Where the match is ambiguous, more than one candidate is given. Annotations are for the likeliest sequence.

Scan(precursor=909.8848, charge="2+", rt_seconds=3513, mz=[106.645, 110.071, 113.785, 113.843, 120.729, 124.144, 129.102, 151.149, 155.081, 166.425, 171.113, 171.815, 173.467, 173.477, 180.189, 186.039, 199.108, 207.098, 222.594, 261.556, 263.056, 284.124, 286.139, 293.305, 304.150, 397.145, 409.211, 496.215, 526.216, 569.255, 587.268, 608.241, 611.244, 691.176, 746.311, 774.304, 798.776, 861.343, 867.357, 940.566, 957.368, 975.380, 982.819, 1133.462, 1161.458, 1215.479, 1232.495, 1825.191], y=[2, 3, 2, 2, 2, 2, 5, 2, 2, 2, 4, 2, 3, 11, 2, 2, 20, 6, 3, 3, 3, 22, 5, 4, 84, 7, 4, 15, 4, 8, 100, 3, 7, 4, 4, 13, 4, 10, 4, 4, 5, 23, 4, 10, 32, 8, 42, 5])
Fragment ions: 207.098 y2; 304.150 y3; 587.268 y6; 397.145 b4; 496.215 b5; 611.244 b6; 774.304 b7; 861.343 b8; 975.380 b9; 1161.458 b10; 1232.495 b11; 286.139 y3-H2O; 569.255 y6-H2O; 957.368 b9-H2O; 1215.479 b11-NH3; 608.241 b11-NH3++; 746.311 a7; 1133.462 a10; 155.081 PG internal; 171.113 PT-CO internal; 199.108 PT internal; 284.124 PGE internal; 110.071 imm H
Possible sequences: {"DGSHVDYSNWAPGEPTS": 0.99}
Theoretical neutral mass: 1817.7493 Da | Precursor error: +3.2 ppm | Matched intensity: 84% | Backbone bonds with an ion: 10 of 16 | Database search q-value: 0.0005 | Protein match: Low affinity immunoglobulin epsilon Fc receptor (FCER2, P06734) | Position in protein: 236-252 | Organism: Homo sapiens | Observed mass: 1817.755 Da

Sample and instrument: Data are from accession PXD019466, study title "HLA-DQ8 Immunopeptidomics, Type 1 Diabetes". The sample originates from Homo sapiens. The sample: material: B lymphoblastoid cells (EBV-transformed), HLA-DQ8 immunopurified peptides; extract: anti-HLA-DQ immunoaffinity, acid elution. Digestion: none; peptides measured without protease treatment. Acquisition was done on Orbitrap Fusion.